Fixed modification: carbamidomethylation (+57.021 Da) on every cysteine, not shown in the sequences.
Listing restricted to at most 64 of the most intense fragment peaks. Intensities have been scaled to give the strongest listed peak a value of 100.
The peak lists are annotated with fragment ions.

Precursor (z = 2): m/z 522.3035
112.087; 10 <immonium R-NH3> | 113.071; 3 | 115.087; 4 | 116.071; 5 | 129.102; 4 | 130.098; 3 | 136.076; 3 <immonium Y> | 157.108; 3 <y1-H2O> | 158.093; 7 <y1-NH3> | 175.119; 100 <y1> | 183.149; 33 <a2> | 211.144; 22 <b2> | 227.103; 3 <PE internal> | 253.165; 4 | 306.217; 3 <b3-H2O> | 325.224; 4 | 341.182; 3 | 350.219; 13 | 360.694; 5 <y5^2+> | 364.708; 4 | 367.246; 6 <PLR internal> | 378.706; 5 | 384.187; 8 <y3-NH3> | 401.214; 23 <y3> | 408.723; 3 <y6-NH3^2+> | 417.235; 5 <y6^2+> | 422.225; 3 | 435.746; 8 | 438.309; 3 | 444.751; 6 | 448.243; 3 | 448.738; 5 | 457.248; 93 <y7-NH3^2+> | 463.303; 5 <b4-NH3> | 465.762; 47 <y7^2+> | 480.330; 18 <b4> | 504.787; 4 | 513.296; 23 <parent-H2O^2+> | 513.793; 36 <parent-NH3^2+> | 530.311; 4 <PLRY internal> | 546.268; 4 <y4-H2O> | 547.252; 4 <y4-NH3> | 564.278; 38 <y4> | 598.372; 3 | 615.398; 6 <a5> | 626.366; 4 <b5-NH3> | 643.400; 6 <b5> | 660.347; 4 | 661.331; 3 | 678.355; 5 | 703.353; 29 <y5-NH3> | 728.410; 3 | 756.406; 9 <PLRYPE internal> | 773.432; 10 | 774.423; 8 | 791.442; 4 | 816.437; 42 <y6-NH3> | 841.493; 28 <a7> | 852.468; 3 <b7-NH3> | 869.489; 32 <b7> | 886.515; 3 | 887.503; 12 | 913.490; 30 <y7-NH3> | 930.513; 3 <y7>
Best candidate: LPLRYPER
P(correct): 0.99
Chemical formula: C48H78N14O12; Calculated monoisotopic mass: 1042.5924 Da; Precursor mass error: +0.1 ppm; Explained intensity: 83%

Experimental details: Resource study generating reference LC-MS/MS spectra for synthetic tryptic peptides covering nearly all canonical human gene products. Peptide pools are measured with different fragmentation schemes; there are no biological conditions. Sample conditions: run type: standard. Precursors were fragmented using HCD. The peptides are synthetic standards.